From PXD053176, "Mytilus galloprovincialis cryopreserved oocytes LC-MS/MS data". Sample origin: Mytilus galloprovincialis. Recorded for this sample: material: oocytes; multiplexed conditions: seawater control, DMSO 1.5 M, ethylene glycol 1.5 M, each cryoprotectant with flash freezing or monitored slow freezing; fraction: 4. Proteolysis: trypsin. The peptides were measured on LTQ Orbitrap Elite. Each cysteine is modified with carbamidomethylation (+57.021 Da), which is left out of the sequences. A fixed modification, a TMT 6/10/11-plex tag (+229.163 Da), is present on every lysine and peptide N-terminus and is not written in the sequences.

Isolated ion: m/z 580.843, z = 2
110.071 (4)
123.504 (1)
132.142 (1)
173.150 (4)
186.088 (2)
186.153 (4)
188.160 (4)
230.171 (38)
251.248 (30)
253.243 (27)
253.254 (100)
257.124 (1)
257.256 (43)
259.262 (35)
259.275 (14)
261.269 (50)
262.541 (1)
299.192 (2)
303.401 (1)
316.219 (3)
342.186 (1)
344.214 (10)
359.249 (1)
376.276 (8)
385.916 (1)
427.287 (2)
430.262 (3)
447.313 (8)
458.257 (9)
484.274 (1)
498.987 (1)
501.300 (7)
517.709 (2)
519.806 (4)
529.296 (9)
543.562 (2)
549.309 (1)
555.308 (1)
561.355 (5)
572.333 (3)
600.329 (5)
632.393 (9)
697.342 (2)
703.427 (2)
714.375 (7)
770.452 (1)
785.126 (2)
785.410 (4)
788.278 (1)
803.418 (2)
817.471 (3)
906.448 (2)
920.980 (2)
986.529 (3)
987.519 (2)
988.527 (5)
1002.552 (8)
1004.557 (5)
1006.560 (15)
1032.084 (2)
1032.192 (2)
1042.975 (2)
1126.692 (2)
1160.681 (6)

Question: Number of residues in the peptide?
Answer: Its length is 7 residues.

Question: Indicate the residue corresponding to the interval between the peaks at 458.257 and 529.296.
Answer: A gap of 71.039 fits alanine (A), residue mass 71.037.

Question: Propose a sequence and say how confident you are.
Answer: NNAANAK
Confidence: high, 99%
Could also be: none close

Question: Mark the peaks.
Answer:
- 376.276: y1
- 447.313: y2
- 561.355: y3
- 632.393: y4
- 703.427: y5
- 817.471: y6
- 344.214: b1
- 458.257: b2
- 529.296: b3
- 600.329: b4
- 714.375: b5
- 785.410: b6
- 359.249: y1-NH3
- 697.342: b5-NH3
- 316.219: a1
- 430.262: a2
- 501.300: a3
- 572.333: p-NH3^2
- 1160.681: p
- 230.171: cleaved tag